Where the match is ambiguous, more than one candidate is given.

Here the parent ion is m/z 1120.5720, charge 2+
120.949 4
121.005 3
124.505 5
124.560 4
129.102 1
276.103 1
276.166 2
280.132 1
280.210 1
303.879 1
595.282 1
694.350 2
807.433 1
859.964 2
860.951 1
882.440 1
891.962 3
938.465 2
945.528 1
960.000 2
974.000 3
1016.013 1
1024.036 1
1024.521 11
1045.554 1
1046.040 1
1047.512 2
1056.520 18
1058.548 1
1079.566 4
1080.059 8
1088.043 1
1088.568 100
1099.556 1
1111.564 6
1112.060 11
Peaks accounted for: 1088.568 = precursor-CH4SO²⁺ | 1112.060 = precursor-NH3²⁺ | 1111.564 = precursor-H2O²⁺ | 974.000 = b17²⁺ | 891.962 = y14²⁺ | 859.964 = y14-CH4SO²⁺ | 694.350 = b7 | 1047.512 = b18²⁺ | 860.951 = b15²⁺ | 595.282 = b6 | 945.528 = y7 | 129.102 = y1-H2O | 807.433 = b8
Ranking:
#1 SLGAEHVITEEELRRPEM[Oxidation]K (confidence 0.90)
Modifications: oxidation on M18
Mass error: +1.2 ppm
Backbone bonds with an ion: 8 of 18
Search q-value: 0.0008
Protein: Enoyl-[acyl-carrier-protein] reductase, mitochondrial (MECR, Q9BV79)
Observed mass: 2239.129 Da
Residues the ladder does not order: S1-E5, T9-E12, L13-R15, P16-E17

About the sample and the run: This one is from Homo sapiens. Sample details: material: right atrium biopsy; clinical group: mitral valve regurgitation; fraction: 2. Proteolytic enzyme: trypsin. Spectra were recorded on Q Exactive using HCD fragmentation.